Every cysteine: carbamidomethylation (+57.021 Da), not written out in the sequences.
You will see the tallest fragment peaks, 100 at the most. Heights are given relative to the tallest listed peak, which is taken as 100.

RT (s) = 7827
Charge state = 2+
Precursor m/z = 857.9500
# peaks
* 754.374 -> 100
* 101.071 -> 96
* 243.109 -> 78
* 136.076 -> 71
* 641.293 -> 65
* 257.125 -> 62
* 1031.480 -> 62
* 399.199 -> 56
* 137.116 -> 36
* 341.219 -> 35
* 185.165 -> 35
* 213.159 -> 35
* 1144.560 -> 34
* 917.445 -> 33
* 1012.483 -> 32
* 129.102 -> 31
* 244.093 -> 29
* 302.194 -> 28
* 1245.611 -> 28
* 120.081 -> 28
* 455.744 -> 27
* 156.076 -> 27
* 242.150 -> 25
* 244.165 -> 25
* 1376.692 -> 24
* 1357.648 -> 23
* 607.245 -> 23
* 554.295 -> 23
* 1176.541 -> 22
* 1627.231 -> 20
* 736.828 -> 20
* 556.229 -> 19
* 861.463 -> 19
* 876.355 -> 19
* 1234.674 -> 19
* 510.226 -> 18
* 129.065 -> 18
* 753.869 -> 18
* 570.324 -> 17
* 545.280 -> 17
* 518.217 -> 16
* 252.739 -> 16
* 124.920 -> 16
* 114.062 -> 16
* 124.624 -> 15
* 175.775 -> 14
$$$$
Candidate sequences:
  VLQQTLNYINQGVSH isolated at M+1, fairly confident, 90%
Mods: none | Bond coverage: 11 of 14 | Source protein: Importin-7 (IPO7, O95373) | Residues: 321-335
Ions assigned: y1 = 156.076; y2 = 243.109; y4 = 399.199; y6 = 641.293; y7 = 754.374; y8 = 917.445; y9 = 1031.480; y10 = 1144.560; y11 = 1245.611; b2 = 213.159; b3 = 341.219; b5 = 570.324; y5-NH3 = 510.226; a2 = 185.165; int. LQ = 242.150; int. QQ = 257.125; imm Q = 101.071; imm Y = 136.076

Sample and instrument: Source organism: Homo sapiens. For these spectra the fragmentation method was HCD.